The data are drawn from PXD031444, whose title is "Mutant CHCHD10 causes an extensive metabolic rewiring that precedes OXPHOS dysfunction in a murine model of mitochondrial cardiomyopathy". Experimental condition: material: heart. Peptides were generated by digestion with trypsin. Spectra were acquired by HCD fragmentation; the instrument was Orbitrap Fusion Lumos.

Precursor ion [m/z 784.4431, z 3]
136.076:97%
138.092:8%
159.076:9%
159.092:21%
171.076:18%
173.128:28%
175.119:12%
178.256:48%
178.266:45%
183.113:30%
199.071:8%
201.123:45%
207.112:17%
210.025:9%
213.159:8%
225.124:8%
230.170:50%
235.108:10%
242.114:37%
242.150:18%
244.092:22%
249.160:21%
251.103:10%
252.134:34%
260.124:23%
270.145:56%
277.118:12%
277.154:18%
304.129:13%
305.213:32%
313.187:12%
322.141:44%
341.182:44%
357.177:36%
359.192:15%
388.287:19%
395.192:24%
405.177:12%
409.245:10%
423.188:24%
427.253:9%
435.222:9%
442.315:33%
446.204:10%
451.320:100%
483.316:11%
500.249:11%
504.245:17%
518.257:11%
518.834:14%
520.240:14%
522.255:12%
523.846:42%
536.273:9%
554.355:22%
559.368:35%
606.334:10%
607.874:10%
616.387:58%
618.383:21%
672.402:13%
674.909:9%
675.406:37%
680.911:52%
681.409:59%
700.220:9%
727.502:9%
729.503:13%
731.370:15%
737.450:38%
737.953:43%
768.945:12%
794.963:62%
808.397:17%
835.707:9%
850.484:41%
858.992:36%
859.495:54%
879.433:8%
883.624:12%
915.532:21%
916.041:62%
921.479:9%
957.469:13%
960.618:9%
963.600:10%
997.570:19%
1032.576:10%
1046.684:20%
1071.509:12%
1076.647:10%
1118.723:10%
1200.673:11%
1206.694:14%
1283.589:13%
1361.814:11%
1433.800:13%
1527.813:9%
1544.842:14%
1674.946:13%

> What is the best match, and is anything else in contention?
{"VTSAYLQDIENAYK(+304.21)K(+304.21)": "99%"}

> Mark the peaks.
451.320 = y1+ | 136.076 = immonium Y | 794.963 = y8++ | 681.409 = y6++ isotope | 616.387 = y5++ | 270.145 = b3-H2O+ | 859.495 = y9++ isotope | 680.911 = y6++ | 201.123 = b2+ | 341.182 = b4-H2O+ | 322.141 = int. SAY | 737.953 = y7++ isotope | 523.846 = y3++ | 850.484 = y9-NH3++ | 737.450 = y7++ | 242.114 = int. TSA-H2O | 858.992 = y9++ | 357.177 = int. LQD | 559.368 = y4++ | 442.315 = y2++ | 305.213 = intact tag | 183.113 = b2-H2O+ | 173.128 = a2+ | 423.188 = int. TSAY | 260.124 = int. TSA | 915.532 = y10++ | 1046.684 = y3+ | 504.245 = b5-H2O+ | 359.192 = b4+ | 520.240 = int. YLQD | 304.129 = int. SAY-H2O | 522.255 = b5+ | 883.624 = y2+ | 1032.576 = y12++ | 607.874 = y5-NH3++ | 435.222 = int. SAYL